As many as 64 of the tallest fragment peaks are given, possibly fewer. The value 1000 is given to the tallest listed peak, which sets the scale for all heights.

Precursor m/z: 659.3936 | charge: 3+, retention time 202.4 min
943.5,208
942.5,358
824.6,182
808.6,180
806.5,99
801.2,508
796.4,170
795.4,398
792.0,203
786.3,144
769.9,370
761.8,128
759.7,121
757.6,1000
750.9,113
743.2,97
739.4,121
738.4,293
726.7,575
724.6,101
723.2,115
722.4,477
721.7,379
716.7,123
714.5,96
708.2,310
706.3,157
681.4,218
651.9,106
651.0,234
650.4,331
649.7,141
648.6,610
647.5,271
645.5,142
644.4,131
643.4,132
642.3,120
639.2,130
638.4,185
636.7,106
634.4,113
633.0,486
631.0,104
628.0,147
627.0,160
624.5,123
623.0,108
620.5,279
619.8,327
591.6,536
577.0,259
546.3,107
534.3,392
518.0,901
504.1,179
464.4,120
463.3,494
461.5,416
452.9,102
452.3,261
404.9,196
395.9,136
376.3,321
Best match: [TMT6plex]-IGAIHSLIFGGFASK[TMT6plex]
How sure: 0.99
Close rivals: nothing close
Theoretical neutral mass: 1975.1661 Da
Mass error: -3.6 ppm
Explained intensity: 51%
Cleavages seen: 9 of 14
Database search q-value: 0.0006
Source protein: Acyl-CoA synthetase short-chain family member 3, mitochondrial (Acss3, A0A0G2K047)
Measured neutral mass: 1975.159 Da
Order taken from the database: I1-S6
Ion assignments:
mz,ion
376.3,y1
404.9,b6(2+)
461.5,b7(2+)
463.3,y2
464.4,y2 isotope
518.0,b8(2+)
534.3,y3
591.6,b9(2+)
619.8,b10(2+)
648.6,b11(2+)
681.4,y4
722.4,b12(2+)
738.4,y5
739.4,y5 isotope
757.6,b13(2+)
795.4,y6
796.4,y6 isotope
801.2,b14(2+)
808.6,b6 or y14-H2O(2+)
942.5,y7
943.5,y7 isotope

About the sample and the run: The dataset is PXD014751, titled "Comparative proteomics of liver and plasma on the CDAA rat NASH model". The analysed material came from Rattus norvegicus. The sample: strain: Han Wistar (RjHan:WI); time: 12 weeks on diet; diet: CDAA and CSAA animals mixed in one TMT plex. Digested with trypsin. Instrument: Orbitrap Fusion Lumos, CID. Fragments were measured at unit resolution, so match them within 0.5 m/z.